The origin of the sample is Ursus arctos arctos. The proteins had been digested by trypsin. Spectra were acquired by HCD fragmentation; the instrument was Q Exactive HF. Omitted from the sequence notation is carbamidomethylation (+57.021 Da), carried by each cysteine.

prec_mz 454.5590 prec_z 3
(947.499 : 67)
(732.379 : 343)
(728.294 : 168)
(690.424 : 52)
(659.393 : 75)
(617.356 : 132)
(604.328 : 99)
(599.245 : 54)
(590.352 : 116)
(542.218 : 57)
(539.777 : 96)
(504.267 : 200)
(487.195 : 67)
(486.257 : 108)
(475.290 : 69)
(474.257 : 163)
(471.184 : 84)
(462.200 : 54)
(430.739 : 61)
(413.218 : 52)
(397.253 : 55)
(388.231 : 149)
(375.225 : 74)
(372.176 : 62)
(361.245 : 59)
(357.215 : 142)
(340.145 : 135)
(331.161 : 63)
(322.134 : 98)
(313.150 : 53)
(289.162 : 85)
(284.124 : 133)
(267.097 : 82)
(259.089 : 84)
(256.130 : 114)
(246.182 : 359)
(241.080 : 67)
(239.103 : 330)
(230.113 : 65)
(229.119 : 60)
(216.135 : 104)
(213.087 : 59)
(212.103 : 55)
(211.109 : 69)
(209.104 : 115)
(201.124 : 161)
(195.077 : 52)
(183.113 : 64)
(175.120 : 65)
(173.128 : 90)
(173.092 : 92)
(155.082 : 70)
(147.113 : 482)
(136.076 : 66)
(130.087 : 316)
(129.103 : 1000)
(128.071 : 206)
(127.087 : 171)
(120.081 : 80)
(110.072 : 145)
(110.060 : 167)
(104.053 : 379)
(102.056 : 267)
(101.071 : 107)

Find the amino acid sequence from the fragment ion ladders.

The precursor appears at m/z 454.5590 with charge 3+; its neutral mass is 1360.655 Da.

y series | from C-terminus | start H2O + H+ (19.018):
y1 147.113: +128.095 = K
y2 246.182: +99.069 = V
y3 375.225: +129.043 = E
y4 504.267: +129.042 = E
y5 617.356: +113.089 = L/I
y6 732.379: +115.023 = D
y8 947.499: +215.120 = a gap that fits K + S (order open)
The last y ion falls 414.16 short of MH+, which corresponds to a gap, not read here

b-ion ladder, read starting at the N-terminus, from a single proton (1.007):
b 155.082: +154.075 = a gap that fits G + P (order open)
b 284.124: +129.042 = E

Across the two ladders, b 284.124 to the complement of y 947.499: 131.05 = M

Putting the steps together: <gap 154.075>EM<gap 215.120>DLEEVK. This is not a full sequence. Leu and Ile weigh the same, so both are written L.

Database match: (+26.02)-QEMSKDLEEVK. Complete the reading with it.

- (+26.02)-Q: calculated 154.074, observed 154.075
- SK: calculated 215.127, observed 215.120
The peptide's calculated mass is 1360.654 Da.

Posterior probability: 85%
Peak identities: 101.071 immonium Q, 102.056 immonium E, 104.053 immonium M, 127.087 a1, 129.103 y1-H2O, 130.087 y1-NH3, 147.113 y1, 155.082 b1, 201.124 int(DL-CO), 216.135 int(SK), 229.119 int(DL), 246.182 y2, 256.130 a2, 267.097 b2-NH3, 284.124 b2, 313.150 int(SKD-H2O), 331.161 int(SKD), 357.215 y3-H2O, 372.176 int(LEE), 375.225 y3, 430.739 y7 2+, 462.200 int(MSKD), 474.257 y8 2+, 486.257 y4-H2O, 504.267 y4, 539.777 y9 2+, 617.356 y5, 728.294 b6-NH3, 732.379 y6, 947.499 y8